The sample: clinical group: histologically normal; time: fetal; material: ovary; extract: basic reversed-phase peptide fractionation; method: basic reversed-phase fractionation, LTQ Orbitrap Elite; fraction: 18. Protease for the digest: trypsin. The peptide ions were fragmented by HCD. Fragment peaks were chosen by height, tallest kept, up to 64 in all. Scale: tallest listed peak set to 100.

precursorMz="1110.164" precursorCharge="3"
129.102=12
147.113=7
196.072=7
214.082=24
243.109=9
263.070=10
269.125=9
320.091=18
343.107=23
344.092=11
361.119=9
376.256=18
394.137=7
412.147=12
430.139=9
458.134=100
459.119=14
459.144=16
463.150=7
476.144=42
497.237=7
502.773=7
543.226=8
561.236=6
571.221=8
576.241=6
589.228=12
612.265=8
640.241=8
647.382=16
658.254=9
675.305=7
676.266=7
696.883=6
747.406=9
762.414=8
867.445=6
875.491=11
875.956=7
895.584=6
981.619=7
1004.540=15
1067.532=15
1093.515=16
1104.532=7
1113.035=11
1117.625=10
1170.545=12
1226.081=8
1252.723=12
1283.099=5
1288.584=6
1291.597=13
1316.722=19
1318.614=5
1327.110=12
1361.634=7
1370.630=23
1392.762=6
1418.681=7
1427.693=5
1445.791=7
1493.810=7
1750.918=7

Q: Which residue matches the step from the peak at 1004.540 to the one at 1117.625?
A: Observed difference: 113.085. Matching residue: leucine or isoleucine (L/I). Residue mass: 113.084.

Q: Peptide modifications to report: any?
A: Yes, the peptide carries carbamylation on the N-terminus and deamidation on Q1.

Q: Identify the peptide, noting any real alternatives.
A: [Carbamyl]-Q[Deamidated]GMDLSANQDEETDQETFQLEIDRDTKK
ID confidence: 99%

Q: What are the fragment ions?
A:
129.10 → y(1)-H2O
147.11 → y(1)
243.11 → internal-NQ
343.11 → b(3)-H2O
344.09 → b(3)-NH3
361.12 → b(3)
376.26 → y(3)
458.13 → b(4)-H2O
459.12 → b(4)-NH3
476.14 → b(4)
502.77 → y(8)(2+)
561.24 → a(5)
571.22 → b(5)-H2O
589.23 → b(5)
647.38 → y(5)
658.25 → b(6)-H2O
676.27 → b(6)
696.88 → y(11)(2+)
747.41 → y(12)(2+)
762.41 → y(6)
867.45 → y(14)-NH3(2+)
875.49 → y(7)
875.96 → y(14)(2+)
1004.54 → y(8)
1104.53 → y(18)-NH3(2+)
1113.04 → y(18)(2+)
1117.63 → y(9)
1170.55 → y(19)(2+)
1226.08 → y(20)-NH3(2+)
1283.10 → y(21)-NH3(2+)
1291.60 → y(21)(2+)
1318.61 → y(22)-NH3(2+)
1327.11 → y(22)(2+)
1361.63 → y(23)-H2O(2+)
1370.63 → y(23)(2+)
1392.76 → y(11)
1418.68 → y(24)-NH3(2+)
1493.81 → y(12)
1750.92 → y(14)